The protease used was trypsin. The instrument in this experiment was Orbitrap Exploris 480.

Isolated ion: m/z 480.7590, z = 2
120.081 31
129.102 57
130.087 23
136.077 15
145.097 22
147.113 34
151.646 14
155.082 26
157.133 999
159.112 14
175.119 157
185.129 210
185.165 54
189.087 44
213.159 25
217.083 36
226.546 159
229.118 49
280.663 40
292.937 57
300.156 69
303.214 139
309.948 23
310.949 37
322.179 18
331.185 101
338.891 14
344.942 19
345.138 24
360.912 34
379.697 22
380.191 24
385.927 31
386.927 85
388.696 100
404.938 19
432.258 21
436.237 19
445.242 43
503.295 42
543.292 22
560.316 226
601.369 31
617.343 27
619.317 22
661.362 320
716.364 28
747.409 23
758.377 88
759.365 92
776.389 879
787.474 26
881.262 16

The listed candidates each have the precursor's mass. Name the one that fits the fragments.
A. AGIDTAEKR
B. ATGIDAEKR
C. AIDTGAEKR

AIDTGAEKR (C). Count the b and y ions that match: 5 for A, 5 for B and 13 for C.

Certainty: confident, 99%
Peak assignments:
157.13 → a2
175.12 → y1
185.13 → b2
189.09 → DT-CO internal
217.08 → DT internal
229.12 → ID internal
280.66 → y5++
300.16 → b3
303.21 → y2
322.18 → y6-H2O++
331.19 → y6++
345.14 → DTGA internal
379.70 → y7-H2O++
380.19 → y7-NH3++
388.70 → y7++
432.26 → y3
436.24 → y8-H2O++
445.24 → y8++
503.30 → y4
543.29 → y5-NH3
560.32 → y5
661.36 → y6
758.38 → y7-H2O
759.37 → y7-NH3
776.39 → y7